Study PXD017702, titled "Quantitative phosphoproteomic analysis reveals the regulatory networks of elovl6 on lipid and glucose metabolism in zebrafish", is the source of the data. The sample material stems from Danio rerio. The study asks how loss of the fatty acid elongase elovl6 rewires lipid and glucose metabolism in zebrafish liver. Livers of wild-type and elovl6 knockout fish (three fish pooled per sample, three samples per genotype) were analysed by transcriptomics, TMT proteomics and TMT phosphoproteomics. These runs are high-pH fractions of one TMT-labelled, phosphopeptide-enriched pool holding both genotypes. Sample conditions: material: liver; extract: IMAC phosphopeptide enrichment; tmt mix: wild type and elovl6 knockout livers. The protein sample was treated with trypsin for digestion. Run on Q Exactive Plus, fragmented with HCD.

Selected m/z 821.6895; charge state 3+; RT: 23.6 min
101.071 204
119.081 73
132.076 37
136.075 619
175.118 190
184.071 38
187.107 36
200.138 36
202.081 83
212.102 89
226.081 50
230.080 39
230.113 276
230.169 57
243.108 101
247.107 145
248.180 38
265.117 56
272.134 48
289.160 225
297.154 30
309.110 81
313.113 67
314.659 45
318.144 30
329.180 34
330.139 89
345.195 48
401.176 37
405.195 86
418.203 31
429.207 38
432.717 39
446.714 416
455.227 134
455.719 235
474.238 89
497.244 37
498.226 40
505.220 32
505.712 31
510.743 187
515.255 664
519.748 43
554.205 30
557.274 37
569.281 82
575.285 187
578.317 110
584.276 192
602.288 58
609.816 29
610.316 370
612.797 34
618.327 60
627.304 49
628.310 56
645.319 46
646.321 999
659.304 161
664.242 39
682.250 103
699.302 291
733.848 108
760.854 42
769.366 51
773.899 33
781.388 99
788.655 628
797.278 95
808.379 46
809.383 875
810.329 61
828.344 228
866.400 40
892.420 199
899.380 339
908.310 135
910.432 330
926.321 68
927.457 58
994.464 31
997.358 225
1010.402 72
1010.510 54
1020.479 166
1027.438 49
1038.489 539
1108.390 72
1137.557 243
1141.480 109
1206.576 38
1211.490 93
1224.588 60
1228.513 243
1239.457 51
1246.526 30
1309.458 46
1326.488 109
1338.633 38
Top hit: [TMT6plex]-DETAYTQVSNQAEDS[Phospho]PENR, firm
Calculated monoisotopic mass: 2462.0438 Da
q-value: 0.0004
Protein: Lysosome membrane protein 2a (scarb2a, Q8JGR8)
Organism: Danio rerio
Ion assignments: {"immonium Q": 101.071, "immonium Y": 136.075, "y1": 175.118, "int SN-H2O": 184.071, "int VS": 187.107, "int SN": 202.081, "int TQ-H2O": 212.102, "int TQ": 230.113, "cleaved tag": 230.169, "int NQ": 243.108, "int YT-H2O": 247.107, "int YT": 265.117, "y2-NH3": 272.134, "y2": 289.160, "int TQV": 329.180, "int SNQ": 330.139, "b1": 345.195, "y3-NH3": 401.176, "y3": 418.203, "int QVSN": 429.207, "b2": 474.238, "y4-H2O": 497.244, "y4-NH3": 498.226, "y4": 515.255, "y9-H2O^2": 554.205, "b3-H2O": 557.274, "b3": 575.285, "y5-H3PO4": 584.276, "a4": 618.327, "b4-H2O": 628.310, "b4": 646.321, "y5-H2O": 664.242, "y5": 682.250, "y6-H3PO4": 699.302, "a5": 781.388, "y6": 797.278, "b5": 809.383, "y7-H3PO4": 828.344, "b6-H2O": 892.420, "y8-H3PO4": 899.380, "y7-H2O": 908.310, "b6": 910.432, "y7": 926.321, "y8": 997.358, "b7-H2O": 1020.479, "y9-H3PO4": 1027.438, "b7": 1038.489, "y9-NH3": 1108.390, "b8": 1137.557, "y10-H3PO4": 1141.480, "b9-H2O": 1206.576, "b9": 1224.588, "y11-H3PO4": 1228.513, "y10": 1239.457, "y11-NH3": 1309.458, "y11": 1326.488, "b10": 1338.633}